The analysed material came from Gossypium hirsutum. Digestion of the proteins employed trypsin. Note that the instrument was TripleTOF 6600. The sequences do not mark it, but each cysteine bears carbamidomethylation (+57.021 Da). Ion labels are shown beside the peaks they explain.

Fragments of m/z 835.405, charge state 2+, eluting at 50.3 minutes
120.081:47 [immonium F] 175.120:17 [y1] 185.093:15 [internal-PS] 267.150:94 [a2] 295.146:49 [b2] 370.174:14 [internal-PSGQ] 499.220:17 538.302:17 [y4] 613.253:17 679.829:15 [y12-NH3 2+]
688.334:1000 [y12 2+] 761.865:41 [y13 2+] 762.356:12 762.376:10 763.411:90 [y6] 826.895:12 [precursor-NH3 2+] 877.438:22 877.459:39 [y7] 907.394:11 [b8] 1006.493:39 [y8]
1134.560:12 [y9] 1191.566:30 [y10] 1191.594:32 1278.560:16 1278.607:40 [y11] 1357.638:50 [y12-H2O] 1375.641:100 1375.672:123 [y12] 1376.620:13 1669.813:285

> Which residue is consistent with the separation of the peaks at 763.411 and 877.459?
The residue mass of asparagine (N) is 114.043, which matches the gap of 114.048.

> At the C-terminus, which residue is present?
R (arginine).

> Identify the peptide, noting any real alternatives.
1) FFPSGQENPQSYLR [0.99]

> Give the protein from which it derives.
Vicilin GC72-A (LOC107928550, A0A1U8LQ34), residues 312 to 325 (not unique: other genes encoding it, 1).

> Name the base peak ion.
The ion at m/z 688.334 is y12 2+, corresponding to the last 12 residues (PSGQENPQSYLR), charge 2+.

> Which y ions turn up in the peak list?
y1, y4, y6, y7, y8, y9, y10, y11, y12 and y13.